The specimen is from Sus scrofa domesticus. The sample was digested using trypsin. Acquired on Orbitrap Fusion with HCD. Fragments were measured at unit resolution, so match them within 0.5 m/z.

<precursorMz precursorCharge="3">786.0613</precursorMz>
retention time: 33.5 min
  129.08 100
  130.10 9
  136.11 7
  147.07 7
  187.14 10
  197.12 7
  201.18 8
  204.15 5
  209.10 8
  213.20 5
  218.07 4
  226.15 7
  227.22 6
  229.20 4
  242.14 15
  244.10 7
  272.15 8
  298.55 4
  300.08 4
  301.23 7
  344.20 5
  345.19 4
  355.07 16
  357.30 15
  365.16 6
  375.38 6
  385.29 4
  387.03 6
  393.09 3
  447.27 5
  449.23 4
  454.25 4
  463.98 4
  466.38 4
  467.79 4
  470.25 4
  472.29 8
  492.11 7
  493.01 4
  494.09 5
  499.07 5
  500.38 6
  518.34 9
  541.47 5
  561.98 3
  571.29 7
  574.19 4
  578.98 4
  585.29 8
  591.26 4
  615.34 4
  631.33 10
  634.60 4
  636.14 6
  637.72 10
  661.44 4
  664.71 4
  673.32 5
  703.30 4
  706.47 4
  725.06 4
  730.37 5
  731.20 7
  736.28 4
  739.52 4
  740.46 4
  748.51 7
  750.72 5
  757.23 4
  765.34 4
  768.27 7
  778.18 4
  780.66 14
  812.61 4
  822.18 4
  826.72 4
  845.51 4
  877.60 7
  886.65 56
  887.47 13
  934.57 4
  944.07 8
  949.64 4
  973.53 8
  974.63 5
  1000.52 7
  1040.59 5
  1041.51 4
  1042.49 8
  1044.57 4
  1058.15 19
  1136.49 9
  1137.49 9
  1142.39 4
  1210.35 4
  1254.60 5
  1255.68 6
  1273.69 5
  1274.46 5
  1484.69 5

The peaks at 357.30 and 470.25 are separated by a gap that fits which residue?
The interval measures 112.95 and matches leucine or isoleucine (L/I), residue mass 113.08.

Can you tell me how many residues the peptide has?
A total of 20 residues.

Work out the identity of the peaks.
129.08	y1-H2O
136.11	Y immonium
147.07	y1
218.07	y2
242.14	b2
355.07	y3
357.30	b3
470.25	b4
518.34	y4
585.29	b5
631.33	y5
637.72	y10++
730.37	y6
845.51	y7
886.65	y15++
944.07	y16++
973.53	y8
974.63	y8 13C
1000.52	y17++
1058.15	y18++
1136.49	y9
1273.69	y10

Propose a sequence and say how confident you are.
IKDIDPDSAQHYQDVLYHAK
Certainty: very high, 99%

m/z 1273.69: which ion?
At m/z 1273.69: y10, corresponding to the last 10 residues (HYQDVLYHAK), charge 1+.